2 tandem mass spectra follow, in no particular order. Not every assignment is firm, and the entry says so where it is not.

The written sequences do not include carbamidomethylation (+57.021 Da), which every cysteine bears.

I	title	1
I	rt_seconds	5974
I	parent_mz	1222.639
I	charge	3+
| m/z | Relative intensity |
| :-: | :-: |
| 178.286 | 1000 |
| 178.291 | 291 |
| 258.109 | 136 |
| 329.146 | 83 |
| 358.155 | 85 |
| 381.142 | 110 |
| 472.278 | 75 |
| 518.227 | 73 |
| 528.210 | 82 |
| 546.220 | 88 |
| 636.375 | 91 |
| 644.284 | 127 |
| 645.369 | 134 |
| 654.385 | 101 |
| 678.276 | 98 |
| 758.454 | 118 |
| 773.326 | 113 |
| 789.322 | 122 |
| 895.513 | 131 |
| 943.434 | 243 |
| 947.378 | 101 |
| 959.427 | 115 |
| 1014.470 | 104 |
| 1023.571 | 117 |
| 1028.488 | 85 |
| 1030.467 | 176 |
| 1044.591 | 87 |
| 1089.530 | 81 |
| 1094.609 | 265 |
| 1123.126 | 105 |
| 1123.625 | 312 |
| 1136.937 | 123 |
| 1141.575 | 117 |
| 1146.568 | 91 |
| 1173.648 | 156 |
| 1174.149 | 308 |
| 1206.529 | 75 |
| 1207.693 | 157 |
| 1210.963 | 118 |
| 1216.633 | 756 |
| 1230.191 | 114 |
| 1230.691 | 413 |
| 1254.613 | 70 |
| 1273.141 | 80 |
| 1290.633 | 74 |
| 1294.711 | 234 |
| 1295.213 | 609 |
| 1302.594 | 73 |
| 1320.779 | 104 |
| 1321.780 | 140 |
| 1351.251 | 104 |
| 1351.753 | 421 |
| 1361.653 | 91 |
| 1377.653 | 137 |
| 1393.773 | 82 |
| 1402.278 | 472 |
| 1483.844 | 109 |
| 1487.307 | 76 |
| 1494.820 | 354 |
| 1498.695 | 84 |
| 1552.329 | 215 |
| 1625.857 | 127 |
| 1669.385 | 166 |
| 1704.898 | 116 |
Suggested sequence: QEASFDGQ(deam)TLELTGTEFTLLYLLAQHLGQVVSR [45%]; alternatively QEASFDGQTLELTGTEFTLLYLLAQHLGQVVSR at M+1 [10%]
Identified fragments for the first candidate: y6+ (645.369), y7+ (758.454), y8+ (895.513), y9+ (1023.571), y10+ (1094.609), y11+ (1207.693), y12+ (1320.779), y13+ (1483.844), y20++ (1123.126), y21++ (1173.648), y22++ (1230.191), y23++ (1294.711), y24++ (1351.251), y27++ (1494.820), y28++ (1552.329), y29++ (1625.857), y30++ (1669.385), y31++ (1704.898), y31+++ (1136.937), b2+ (258.109), b3+ (329.146), b6+ (678.276), b5-NH3+ (546.220), b9-H2O+ (947.378), b12-H2O+ (1302.594), parent-H2O+++ (1216.633), y21++ iso1 (1174.149), y23++ iso1 (1295.213), y12+ iso1 (1321.780)

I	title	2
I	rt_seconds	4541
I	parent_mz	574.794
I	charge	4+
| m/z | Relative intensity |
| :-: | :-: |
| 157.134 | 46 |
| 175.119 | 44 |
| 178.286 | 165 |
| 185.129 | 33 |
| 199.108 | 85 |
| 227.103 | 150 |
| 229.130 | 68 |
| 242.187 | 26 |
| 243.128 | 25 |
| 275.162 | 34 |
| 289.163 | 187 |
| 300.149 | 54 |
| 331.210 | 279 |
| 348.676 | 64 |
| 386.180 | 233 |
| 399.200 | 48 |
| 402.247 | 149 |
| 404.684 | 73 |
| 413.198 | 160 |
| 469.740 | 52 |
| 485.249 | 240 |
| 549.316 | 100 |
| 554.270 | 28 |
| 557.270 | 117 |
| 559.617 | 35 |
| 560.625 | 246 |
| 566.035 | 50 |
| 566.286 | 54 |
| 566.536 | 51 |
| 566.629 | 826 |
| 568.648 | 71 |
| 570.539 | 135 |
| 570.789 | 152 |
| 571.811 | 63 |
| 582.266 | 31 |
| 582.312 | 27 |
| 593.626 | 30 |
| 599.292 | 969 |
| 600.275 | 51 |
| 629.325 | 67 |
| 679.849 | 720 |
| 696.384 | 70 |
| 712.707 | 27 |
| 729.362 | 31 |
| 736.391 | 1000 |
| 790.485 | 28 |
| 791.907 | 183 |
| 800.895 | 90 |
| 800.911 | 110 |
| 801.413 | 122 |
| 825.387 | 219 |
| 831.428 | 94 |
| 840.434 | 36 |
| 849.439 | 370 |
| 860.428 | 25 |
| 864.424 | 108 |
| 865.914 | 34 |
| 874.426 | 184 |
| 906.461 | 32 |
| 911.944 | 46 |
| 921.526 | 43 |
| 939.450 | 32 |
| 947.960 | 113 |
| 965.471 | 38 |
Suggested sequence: RNDVNPEITDRFE(me)FFIGGR [80%]; alternatively RNDVNPEITDR(me)FEFFIGGR [5%]
Identified fragments for the first candidate: y1+ (175.119), y3+ (289.163), y4+ (402.247), y5+ (549.316), y5++ (275.162), y6+ (696.384), y9++ (571.811), y10++ (629.325), y11++ (679.849), y12++ (736.391), y13++ (800.911), y14++ (849.439), y14+++ (566.629), y15++ (906.461), b3+ (386.180), b4+ (485.249), b4++ (243.128), b5+ (599.292), b5++ (300.149), b6++ (348.676), b7+ (825.387), b7++ (413.198), b8++ (469.740), b12++ (729.362), b13++ (800.895), b14++ (874.426), b15++ (947.960), y13-H2O++ (791.907), y14-H2O++ (840.434), b5-NH3+ (582.266), b7-NH3++ (404.684), b14-NH3++ (865.914), b15-NH3++ (939.450), parent-NH3++++ (570.539), PE-CO internal (199.108), PE internal (227.103), parent-NH3++++ iso1 (570.789), y13++ iso1 (801.413)

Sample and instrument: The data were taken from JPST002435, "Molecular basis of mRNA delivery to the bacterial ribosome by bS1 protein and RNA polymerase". Sample from Escherichia coli. For digestion, trypsin was used. For these measurements the instrument was Orbitrap Fusion Lumos and fragmentation was done by HCD.